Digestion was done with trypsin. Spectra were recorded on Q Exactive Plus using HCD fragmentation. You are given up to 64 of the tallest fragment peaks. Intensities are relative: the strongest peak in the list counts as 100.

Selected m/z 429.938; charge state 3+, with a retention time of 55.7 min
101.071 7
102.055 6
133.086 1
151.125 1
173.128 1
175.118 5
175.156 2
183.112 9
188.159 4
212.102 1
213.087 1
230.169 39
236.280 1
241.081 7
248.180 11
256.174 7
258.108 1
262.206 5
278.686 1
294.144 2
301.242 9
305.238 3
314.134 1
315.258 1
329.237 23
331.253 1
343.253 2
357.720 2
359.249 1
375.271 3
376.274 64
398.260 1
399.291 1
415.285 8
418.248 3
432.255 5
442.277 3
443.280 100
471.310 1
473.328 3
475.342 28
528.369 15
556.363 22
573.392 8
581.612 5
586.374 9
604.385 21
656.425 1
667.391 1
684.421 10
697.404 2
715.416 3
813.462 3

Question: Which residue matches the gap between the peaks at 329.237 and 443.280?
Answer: The residue matching the gap of 114.043 is asparagine (N), residue mass 114.043.

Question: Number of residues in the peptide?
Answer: A total of 7 residues.

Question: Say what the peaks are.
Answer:
| m/z | ion |
|---|---|
| 376.274 | y1 +K(+229.16) |
| 475.342 | y2 +V |
| 604.385 | y3 +E |
| 329.237 | b1 +(+229.16)-V |
| 443.280 | b2 +N |
| 556.363 | b3 +L |
| 684.421 | b4 +Q |
| 813.462 | b5 +E |
| 359.249 | y1-NH3 |
| 586.374 | y3-H2O |
| 715.416 | y4-NH3 |
| 357.720 | y4-H2O^2 |
| 667.391 | b4-NH3 |
| 301.242 | a1 |
| 415.285 | a2 |
| 528.369 | a3 |
| 656.425 | a4 |
| 258.108 | int QE |
| 101.071 | imm. Q |
| 102.055 | imm. E |
| 230.169 | intact tag |

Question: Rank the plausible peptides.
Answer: (+229.16)-VNLQEVK(+229.16) (99%)

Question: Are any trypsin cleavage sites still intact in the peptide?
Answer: No, none.

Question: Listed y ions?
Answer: y1, y2 and y3.

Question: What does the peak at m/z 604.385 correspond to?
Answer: The peak at m/z 604.385 belongs to y3, i.e. the last 3 residues (EVK), charge 1+.